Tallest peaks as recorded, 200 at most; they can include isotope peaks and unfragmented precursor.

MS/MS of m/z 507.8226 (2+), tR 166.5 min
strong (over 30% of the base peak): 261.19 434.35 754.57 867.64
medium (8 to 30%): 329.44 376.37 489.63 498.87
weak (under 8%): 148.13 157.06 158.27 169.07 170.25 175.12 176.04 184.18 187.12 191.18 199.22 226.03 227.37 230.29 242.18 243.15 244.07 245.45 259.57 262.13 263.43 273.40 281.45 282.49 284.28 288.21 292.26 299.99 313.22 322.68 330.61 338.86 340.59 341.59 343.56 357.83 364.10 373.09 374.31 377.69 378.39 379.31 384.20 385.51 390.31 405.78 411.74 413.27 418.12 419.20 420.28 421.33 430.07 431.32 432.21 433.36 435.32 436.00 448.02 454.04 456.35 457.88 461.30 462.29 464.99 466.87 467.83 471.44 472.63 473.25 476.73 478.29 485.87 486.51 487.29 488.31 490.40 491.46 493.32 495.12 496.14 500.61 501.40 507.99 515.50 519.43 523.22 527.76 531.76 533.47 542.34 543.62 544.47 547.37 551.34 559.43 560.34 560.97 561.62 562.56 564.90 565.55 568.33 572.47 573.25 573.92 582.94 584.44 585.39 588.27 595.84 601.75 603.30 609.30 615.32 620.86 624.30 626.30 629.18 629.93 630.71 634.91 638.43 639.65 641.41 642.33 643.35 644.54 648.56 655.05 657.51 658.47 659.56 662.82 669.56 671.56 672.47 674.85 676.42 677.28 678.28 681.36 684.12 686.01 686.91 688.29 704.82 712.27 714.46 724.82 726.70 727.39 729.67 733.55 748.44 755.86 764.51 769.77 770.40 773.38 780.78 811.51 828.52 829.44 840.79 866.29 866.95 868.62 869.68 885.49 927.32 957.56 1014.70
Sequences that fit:
1) [TMT6plex]-AGLLGLLE	0.65
2) [TMT6plex]-AGLLGILE	0.35
Ion assignments (top candidate):
y1 148.13
y2 261.19
y3 374.31
y4 431.32
y5 544.47
y6 657.51
b3 471.44
b4 584.44
b5 641.41
b6 754.57
b7 867.64
precursor-H2O++ 498.87
y4 iso1 432.21
b3 iso1 472.63
b4 iso1 585.39
b5 iso1 642.33
b7 iso1 868.62

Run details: The sample is from Mus musculus. Sample conditions: strain: Diversity Outbred; material: heart; mixed in run: 10 mice of ages 6, 12 and 18 months, both sexes. Digested with trypsin. Tandem mass spectra were obtained on Orbitrap Fusion by means of CID fragmentation. Fragment masses are of low resolution, good to about 0.5 m/z.